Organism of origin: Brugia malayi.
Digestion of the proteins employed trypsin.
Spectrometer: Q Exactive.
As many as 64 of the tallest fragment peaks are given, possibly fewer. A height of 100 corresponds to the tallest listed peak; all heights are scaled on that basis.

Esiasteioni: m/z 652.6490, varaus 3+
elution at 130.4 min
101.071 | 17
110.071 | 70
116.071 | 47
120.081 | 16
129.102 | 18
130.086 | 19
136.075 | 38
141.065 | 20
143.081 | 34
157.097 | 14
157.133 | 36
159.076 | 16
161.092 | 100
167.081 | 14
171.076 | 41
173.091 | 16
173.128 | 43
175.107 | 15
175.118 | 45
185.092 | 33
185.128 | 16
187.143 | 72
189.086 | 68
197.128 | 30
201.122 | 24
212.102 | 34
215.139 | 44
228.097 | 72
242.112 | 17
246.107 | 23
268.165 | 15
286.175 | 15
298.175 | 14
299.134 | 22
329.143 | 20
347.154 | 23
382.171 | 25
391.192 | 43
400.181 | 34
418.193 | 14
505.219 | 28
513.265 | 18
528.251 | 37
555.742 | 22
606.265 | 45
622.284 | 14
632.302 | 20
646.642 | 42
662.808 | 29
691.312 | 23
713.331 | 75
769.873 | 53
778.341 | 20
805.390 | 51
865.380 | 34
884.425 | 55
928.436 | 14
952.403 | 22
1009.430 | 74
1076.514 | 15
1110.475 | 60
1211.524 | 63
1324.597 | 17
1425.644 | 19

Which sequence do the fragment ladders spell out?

Given a precursor m/z of 652.6490 and a charge of 3+, the neutral mass equals 1954.925 Da.

In the y series, reading runs from the C-terminus and begins at water plus a proton (19.018):
y1 175.118: +156.100 = R
y3 391.192: +216.074 = a gap that could be D + T, or E + S
y4 528.251: +137.059 = H
y5 691.312: +163.061 = Y
y6 778.341: +87.029 = S
y7 865.380: +87.039 = S
y8 952.403: +87.023 = S
y9 1009.430: +57.027 = G
y10 1110.475: +101.045 = T
y11 1211.524: +101.049 = T
y12 1324.597: +113.073 = L/I
y13 1425.644: +101.047 = T
From: last y ion; to: whole peptide (MH+); difference: 530.29 = a stretch of undetermined residues

b ladder as read from the N-terminus, with a proton (1.007) as the base:
b2 189.086: +188.079 = a gap that could be G + M, or S + T
b3 246.107: +57.021 = G
b4 347.154: +101.047 = T
b5 418.193: +71.039 = A

Between the cleavages of b 418.193 and y 1425.644, by the precursor mass: 113.10 = L/I

What the steps support is [188.079 Da]GTALTLTTGSSSYH[216.074 Da]R; they leave the rest open. Leu and Ile weigh the same, so both are written L.

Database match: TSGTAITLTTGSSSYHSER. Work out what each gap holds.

TS weighs 188.080, for the gap of 188.079.
SE weighs 216.075, for the gap of 216.074.
Whole peptide: calculated 1954.923 Da, measured 1954.925.

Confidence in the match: firm, 99%
Peak labels: imm. H at 110.07 | imm. Y at 136.08 | internal GT-18 at 141.07 | internal AI-28 at 157.13 | internal GT at 159.08 | a2 at 161.09 | b2-18 at 171.08 | internal TA at 173.09 | y1 at 175.12 | internal AI at 185.13 | internal IT-28 at 187.14 | b2 at 189.09 | internal IT-18 at 197.13 | internal IT at 215.14 | b3-18 at 228.10 | b3 at 246.11 | internal TAI-18 at 268.17 | internal TAI at 286.18 | b4-18 at 329.14 | b4 at 347.15 | y3 at 391.19 | b5-18 at 400.18 | b5 at 418.19 | y9^2+ at 505.22 | b6-18 at 513.27 | y4 at 528.25 | y10^2+ at 555.74 | y11^2+ at 606.27 | p-18^3+ at 646.64 | y12^2+ at 662.81 | y5 at 691.31 | y13^2+ at 713.33 | y14^2+ at 769.87 | y6 at 778.34 | y15^2+ at 805.39 | y7 at 865.38 | y17^2+ at 884.43 | y8 at 952.40 | y9 at 1009.43 | y10 at 1110.48 | y11 at 1211.52 | y12 at 1324.60 | y13 at 1425.64